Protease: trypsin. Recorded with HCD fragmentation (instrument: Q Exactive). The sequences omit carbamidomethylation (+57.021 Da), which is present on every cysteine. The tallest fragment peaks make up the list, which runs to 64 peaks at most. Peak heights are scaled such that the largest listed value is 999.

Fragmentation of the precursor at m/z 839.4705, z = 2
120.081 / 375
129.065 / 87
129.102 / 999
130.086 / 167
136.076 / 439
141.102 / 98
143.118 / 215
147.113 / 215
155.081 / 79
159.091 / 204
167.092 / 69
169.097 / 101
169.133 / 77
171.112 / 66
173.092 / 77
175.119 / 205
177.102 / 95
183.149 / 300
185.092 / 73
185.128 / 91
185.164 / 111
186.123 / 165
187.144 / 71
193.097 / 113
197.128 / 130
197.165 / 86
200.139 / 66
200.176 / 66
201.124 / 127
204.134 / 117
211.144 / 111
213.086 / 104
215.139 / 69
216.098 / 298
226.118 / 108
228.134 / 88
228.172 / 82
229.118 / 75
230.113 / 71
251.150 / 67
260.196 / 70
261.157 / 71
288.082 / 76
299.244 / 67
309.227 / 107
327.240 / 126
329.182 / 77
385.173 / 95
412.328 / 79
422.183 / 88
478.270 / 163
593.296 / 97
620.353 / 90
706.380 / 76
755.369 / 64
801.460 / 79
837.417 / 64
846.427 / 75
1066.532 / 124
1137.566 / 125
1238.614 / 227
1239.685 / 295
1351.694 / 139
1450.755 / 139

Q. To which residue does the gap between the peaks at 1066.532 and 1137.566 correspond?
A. Gap: 71.034 | Match: alanine (A) | Residue mass: 71.037

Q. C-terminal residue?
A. Lysine, written K.

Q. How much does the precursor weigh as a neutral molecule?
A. Multiplying (m/z − 1.00728) by 2 gives a neutral mass of 1676.926 Da.

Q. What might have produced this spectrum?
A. KVVITATQMLDSMIK
Confidence: almost certain

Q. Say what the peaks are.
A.
147.113 → y1
260.196 → y2
478.270 → y4
593.296 → y5
706.380 → y6
837.417 → y7
1066.532 → y9
1137.566 → y10
1238.614 → y11
1351.694 → y12
1450.755 → y13
228.172 → b2
327.240 → b3
129.102 → y1-H2O
130.086 → y1-NH3
211.144 → b2-NH3
309.227 → b3-H2O
200.176 → a2
299.244 → a3

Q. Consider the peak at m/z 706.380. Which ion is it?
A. The signal at m/z 706.380 corresponds to y6, namely the last 6 residues (LDSMIK), charge 1+.